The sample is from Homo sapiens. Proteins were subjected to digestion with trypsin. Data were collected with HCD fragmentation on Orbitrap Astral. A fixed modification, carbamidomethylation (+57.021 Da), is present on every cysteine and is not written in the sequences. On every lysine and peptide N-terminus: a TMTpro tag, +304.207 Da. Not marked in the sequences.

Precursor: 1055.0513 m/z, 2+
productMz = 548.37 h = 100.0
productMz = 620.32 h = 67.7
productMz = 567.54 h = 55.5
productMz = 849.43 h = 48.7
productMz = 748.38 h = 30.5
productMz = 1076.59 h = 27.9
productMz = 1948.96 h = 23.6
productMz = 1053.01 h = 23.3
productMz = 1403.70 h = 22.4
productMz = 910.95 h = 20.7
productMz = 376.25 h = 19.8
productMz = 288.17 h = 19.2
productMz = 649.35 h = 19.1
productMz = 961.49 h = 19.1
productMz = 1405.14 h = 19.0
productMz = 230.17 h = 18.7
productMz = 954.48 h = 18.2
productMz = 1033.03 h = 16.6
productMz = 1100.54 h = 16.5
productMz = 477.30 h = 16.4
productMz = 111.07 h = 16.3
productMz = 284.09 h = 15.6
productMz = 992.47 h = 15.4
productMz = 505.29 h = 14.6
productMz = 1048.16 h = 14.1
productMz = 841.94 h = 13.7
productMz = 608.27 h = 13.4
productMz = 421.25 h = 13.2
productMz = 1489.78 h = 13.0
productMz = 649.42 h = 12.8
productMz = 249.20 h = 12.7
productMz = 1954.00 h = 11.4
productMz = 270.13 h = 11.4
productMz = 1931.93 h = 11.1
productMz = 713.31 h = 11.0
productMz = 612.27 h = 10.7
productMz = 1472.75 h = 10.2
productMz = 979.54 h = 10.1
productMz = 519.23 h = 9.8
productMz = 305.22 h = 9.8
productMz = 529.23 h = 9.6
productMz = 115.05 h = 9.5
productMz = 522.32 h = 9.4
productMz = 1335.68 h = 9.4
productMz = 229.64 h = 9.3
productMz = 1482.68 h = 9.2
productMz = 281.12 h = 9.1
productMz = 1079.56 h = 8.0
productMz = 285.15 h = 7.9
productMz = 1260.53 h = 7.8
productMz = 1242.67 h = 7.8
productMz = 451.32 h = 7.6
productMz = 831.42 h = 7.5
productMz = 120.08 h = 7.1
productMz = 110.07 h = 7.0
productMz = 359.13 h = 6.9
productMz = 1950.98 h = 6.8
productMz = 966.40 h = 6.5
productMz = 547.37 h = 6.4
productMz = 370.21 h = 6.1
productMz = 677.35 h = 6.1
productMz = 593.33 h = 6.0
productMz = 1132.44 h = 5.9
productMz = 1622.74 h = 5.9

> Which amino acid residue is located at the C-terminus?
K, that is, lysine.

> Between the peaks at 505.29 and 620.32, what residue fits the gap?
The observed gap, 115.03, agrees with the residue mass of aspartate (D), 115.03.

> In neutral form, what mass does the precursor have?
That works out to 2108.088 Da: (m/z − 1.00728) × 2.

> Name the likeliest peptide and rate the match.
* AEDGATPSPSNETPK [0.99]

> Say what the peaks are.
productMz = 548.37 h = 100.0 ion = y(2)
productMz = 620.32 h = 67.7 ion = b(3)
productMz = 567.54 h = 55.5 ion = ?
productMz = 849.43 h = 48.7 ion = b(6)
productMz = 748.38 h = 30.5 ion = b(5)
productMz = 1076.59 h = 27.9 ion = y(7)
productMz = 1948.96 h = 23.6 ion = ?
productMz = 1053.01 h = 23.3 ion = ?
productMz = 1403.70 h = 22.4 ion = ?
productMz = 910.95 h = 20.7 ion = ?
productMz = 376.25 h = 19.8 ion = b(1)
productMz = 288.17 h = 19.2 ion = ?
productMz = 649.35 h = 19.1 ion = a(4)
productMz = 961.49 h = 19.1 ion = ?
productMz = 1405.14 h = 19.0 ion = ?
productMz = 230.17 h = 18.7 ion = ?
productMz = 954.48 h = 18.2 ion = ?
productMz = 1033.03 h = 16.6 ion = ?
productMz = 1100.54 h = 16.5 ion = ?
productMz = 477.30 h = 16.4 ion = a(2)
productMz = 111.07 h = 16.3 ion = ?
productMz = 284.09 h = 15.6 ion = ?
productMz = 992.47 h = 15.4 ion = ?
productMz = 505.29 h = 14.6 ion = b(2)
productMz = 1048.16 h = 14.1 ion = ?
productMz = 841.94 h = 13.7 ion = ?
productMz = 608.27 h = 13.4 ion = ?
productMz = 421.25 h = 13.2 ion = ?
productMz = 1489.78 h = 13.0 ion = y(12)
productMz = 649.42 h = 12.8 ion = y(3)
productMz = 249.20 h = 12.7 ion = ?
productMz = 1954.00 h = 11.4 ion = ?
productMz = 270.13 h = 11.4 ion = ?
productMz = 1931.93 h = 11.1 ion = ?
productMz = 713.31 h = 11.0 ion = ?
productMz = 612.27 h = 10.7 ion = ?
productMz = 1472.75 h = 10.2 ion = y(12)-NH3
productMz = 979.54 h = 10.1 ion = y(6)
productMz = 519.23 h = 9.8 ion = ?
productMz = 305.22 h = 9.8 ion = intact tag
productMz = 529.23 h = 9.6 ion = int(PSNET)
productMz = 115.05 h = 9.5 ion = ?
productMz = 522.32 h = 9.4 ion = ?
productMz = 1335.68 h = 9.4 ion = ?
productMz = 229.64 h = 9.3 ion = ?
productMz = 1482.68 h = 9.2 ion = ?
productMz = 281.12 h = 9.1 ion = ?
productMz = 1079.56 h = 8.0 ion = ?
productMz = 285.15 h = 7.9 ion = ?
productMz = 1260.53 h = 7.8 ion = ?
productMz = 1242.67 h = 7.8 ion = y(9)-H2O
productMz = 451.32 h = 7.6 ion = y(1)
productMz = 831.42 h = 7.5 ion = b(6)-H2O
productMz = 120.08 h = 7.1 ion = ?
productMz = 110.07 h = 7.0 ion = ?
productMz = 359.13 h = 6.9 ion = ?
productMz = 1950.98 h = 6.8 ion = ?
productMz = 966.40 h = 6.5 ion = ?
productMz = 547.37 h = 6.4 ion = ?
productMz = 370.21 h = 6.1 ion = ?
productMz = 677.35 h = 6.1 ion = b(4)
productMz = 593.33 h = 6.0 ion = ?
productMz = 1132.44 h = 5.9 ion = ?
productMz = 1622.74 h = 5.9 ion = ?